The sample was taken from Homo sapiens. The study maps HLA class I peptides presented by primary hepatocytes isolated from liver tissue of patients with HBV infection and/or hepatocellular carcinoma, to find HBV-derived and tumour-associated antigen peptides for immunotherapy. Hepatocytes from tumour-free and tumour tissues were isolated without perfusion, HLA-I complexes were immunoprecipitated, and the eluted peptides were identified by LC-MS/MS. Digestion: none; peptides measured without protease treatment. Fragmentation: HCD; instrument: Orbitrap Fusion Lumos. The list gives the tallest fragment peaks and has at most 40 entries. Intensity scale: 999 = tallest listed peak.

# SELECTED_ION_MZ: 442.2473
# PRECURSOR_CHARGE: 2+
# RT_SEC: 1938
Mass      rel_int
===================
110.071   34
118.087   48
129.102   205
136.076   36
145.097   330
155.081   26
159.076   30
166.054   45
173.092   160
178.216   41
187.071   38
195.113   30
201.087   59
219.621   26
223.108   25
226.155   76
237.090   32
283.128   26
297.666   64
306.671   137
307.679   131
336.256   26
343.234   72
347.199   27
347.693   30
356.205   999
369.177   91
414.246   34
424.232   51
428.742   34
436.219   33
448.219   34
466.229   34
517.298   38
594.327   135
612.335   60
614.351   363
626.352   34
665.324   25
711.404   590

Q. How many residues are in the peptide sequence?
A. Length: 9 residues.

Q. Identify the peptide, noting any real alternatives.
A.
1. TAPPSSPKV (98%)

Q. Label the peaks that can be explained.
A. 118.09 y1, 343.23 y3, 517.30 y5, 614.35 y6, 307.68 y6^2, 711.40 y7, 356.21 y7^2, 173.09 b2, 347.20 y7-H2O^2, 347.69 y7-NH3^2, 155.08 b2-H2O, 436.22 b5-H2O, 145.10 a2, 195.11 internal-PP, 226.16 internal-PK, 369.18 internal-PPSS, 466.23 internal-PPSSP, 594.33 internal-PPSSPK